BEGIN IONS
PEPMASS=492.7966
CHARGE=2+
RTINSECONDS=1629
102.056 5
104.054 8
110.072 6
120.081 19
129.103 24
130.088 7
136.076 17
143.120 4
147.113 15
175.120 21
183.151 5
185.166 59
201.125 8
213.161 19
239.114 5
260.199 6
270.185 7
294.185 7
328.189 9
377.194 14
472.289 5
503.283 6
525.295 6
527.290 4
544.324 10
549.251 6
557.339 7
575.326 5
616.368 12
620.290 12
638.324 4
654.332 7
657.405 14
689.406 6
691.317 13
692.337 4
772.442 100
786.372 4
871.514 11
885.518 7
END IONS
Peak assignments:
175.120 → y1
185.166 → a2
213.161 → b2
328.189 → b3
527.290 → y5-17
544.324 → y5
657.405 → y6
772.442 → y7
885.518 → y8
Best match: VIDLNLAAR
Certainty: 99%
Molecular formula: C43H77N13O13; Precursor error: +2.3 ppm; Matched intensity: 48%; Observed mass: 983.579 Da; Stretches of unproven order: N5-A8

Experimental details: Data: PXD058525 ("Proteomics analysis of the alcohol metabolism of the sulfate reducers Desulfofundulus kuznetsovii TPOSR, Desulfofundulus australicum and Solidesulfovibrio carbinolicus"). Sample conditions: material: cells; genotype: wild type; treatment: electron donor: methanol; dose: 20 mM; medium: sulfate basal medium with cobalt and vitamin B12; time: mid-exponential phase. Digestion of the proteins employed trypsin. Data were collected with HCD fragmentation on Orbitrap Exploris 480.